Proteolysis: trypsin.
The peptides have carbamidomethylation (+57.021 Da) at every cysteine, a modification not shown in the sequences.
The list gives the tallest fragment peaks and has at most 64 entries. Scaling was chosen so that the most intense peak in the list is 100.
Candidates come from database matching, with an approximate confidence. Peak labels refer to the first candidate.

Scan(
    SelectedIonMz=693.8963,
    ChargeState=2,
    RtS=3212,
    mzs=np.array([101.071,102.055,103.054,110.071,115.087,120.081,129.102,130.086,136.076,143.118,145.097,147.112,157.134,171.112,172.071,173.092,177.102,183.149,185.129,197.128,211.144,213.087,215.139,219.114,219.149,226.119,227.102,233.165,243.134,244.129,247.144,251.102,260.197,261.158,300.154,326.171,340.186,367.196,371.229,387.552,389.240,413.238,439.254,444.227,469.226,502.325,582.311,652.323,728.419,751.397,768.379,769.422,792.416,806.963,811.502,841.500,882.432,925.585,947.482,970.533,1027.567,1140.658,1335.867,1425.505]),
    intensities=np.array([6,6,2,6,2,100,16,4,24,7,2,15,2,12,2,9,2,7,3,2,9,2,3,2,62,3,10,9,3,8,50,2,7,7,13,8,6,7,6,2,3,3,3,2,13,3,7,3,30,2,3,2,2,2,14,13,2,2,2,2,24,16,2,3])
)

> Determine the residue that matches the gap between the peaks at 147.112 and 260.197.
Difference 113.085, in line with leucine or isoleucine (L/I) (residue mass 113.084).

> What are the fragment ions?
120.08 immonium F; 219.15 a2; 247.14 b2; 728.42 y6; 1027.57 y9; 1140.66 y10; 129.10 y1-H2O; 147.11 y1; 300.15 int. LGE; 469.23 int. ELPE; 841.50 y7; 171.11 int. LG; 227.10 int. PE; 233.17 int. FL-CO; 211.14 int. LP; 260.20 y2; 582.31 int. PEIEL; 183.15 int. LP-CO; 143.12 int. LG-CO; 261.16 int. FL; 340.19 int. ELP; 102.06 immonium E; 371.23 y3-H2O; 130.09 y1-NH3; 215.14 int. EL-CO; 389.24 y3; 502.33 y4; 413.24 int. LGEL; 243.13 int. EL

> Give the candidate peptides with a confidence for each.
VFLGELPEIELK, 0.99

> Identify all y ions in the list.
y1, y2, y3, y4, y6, y7, y9 and y10.

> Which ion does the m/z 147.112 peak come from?
m/z 147.112: y1, the last residue (K), charge 1+.

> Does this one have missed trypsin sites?
Zero.

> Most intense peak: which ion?
The ion at m/z 120.081 is immonium F, corresponding to the immonium ion of phenylalanine.